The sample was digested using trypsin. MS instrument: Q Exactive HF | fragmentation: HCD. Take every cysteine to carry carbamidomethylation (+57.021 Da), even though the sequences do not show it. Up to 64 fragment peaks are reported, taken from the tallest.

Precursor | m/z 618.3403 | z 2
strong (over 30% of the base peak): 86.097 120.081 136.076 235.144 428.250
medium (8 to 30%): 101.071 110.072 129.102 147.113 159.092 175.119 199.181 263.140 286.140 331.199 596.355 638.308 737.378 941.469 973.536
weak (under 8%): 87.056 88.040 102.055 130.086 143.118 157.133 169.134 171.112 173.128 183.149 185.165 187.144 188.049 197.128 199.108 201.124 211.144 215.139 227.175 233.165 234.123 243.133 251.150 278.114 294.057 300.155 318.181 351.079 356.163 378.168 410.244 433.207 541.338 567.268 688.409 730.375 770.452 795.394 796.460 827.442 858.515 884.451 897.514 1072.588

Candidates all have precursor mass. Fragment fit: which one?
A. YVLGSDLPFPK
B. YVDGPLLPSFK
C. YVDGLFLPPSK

C fits best. How many b and y ions does each candidate match? 4 for A, 6 for B and 10 for C.

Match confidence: almost certain
Peak identities: 86.097 imm. L/I, 88.040 imm. D, 120.081 imm. F, 129.102 y1-H2O, 130.086 y1-NH3, 136.076 imm. Y, 143.118 int GL-CO, 147.113 y1, 171.112 int GL, 183.149 int LP-CO, 211.144 int LP, 235.144 a2, 263.140 b2, 286.140 int DGL, 318.181 int GLF, 331.199 y3, 378.168 b3, 410.244 y4-H2O, 428.250 y4, 433.207 int DGLF, 541.338 y5, 688.409 y6, 858.515 y8, 973.536 y9, 1072.588 y10